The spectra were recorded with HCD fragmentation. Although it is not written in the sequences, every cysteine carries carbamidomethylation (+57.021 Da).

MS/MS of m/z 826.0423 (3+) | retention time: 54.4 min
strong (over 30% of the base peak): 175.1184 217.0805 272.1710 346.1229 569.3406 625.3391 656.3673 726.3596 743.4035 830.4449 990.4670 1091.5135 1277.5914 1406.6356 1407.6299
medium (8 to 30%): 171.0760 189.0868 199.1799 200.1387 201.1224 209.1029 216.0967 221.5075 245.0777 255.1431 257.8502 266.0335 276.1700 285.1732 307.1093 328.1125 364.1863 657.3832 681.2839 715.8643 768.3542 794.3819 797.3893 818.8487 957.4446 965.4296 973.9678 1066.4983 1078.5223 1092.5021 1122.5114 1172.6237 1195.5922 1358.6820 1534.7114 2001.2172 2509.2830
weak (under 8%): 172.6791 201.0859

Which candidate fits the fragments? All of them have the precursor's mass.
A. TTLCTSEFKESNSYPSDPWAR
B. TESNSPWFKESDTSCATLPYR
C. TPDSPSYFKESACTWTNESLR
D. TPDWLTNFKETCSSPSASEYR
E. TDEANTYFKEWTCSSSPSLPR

Selected: E, TDEANTYFKEWTCSSSPSLPR.

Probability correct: 99%
Interpreted peaks: 175.1184: y1 | 189.0868: a2 | 201.0859: int. EA | 201.1224: int. SL | 216.0967: int. NT | 217.0805: b2 | 245.0777: int. DE | 255.1431: y2-NH3 | 272.1710: y2 | 276.1700: y5-H2O^2+ | 285.1732: y5^2+ | 328.1125: b3-H2O | 346.1229: b3 | 569.3406: y5 | 656.3673: y6 | 743.4035: y7 | 830.4449: y8 | 990.4670: y9 | 1091.5135: y10 | 1277.5914: y11 | 1406.6356: y12 | 1407.6299: y12 iso1 | 1534.7114: y13